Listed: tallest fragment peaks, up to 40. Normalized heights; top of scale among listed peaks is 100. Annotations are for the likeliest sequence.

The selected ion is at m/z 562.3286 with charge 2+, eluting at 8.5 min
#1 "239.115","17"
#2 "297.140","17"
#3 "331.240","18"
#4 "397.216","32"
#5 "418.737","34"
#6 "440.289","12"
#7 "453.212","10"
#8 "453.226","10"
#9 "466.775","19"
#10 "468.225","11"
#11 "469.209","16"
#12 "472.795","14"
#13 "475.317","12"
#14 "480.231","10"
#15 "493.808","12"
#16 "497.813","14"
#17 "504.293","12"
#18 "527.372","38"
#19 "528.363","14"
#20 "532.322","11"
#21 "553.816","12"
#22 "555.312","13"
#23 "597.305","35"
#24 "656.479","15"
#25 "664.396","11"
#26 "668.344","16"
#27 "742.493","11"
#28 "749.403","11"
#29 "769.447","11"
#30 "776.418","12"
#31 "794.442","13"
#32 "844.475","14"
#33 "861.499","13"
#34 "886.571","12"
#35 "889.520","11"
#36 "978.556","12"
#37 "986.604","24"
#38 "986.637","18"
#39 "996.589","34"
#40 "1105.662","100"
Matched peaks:
- y3+, 331.240
- y9+, 986.604
- y9++, 493.808
- b2+, 239.115
- b4+, 469.209
- b5+, 597.305
- b7++, 397.216
- precursor-NH3++, 553.816
Putative peptide: HTTEKPVLAK
Conf.: 99%
Next best: none
Calculated mass: 1122.6397 Da; Error: +2.6 ppm; Intensity explained: 23%; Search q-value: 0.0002; Measured neutral mass: 1122.643 Da

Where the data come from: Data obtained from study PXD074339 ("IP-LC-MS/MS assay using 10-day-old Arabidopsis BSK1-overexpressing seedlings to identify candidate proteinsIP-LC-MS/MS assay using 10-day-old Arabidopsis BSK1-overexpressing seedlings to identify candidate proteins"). This sample is of Arabidopsis thaliana origin. Protease used: trypsin. Peptides were fragmented with CID and the spectra were recorded on timsTOF Pro.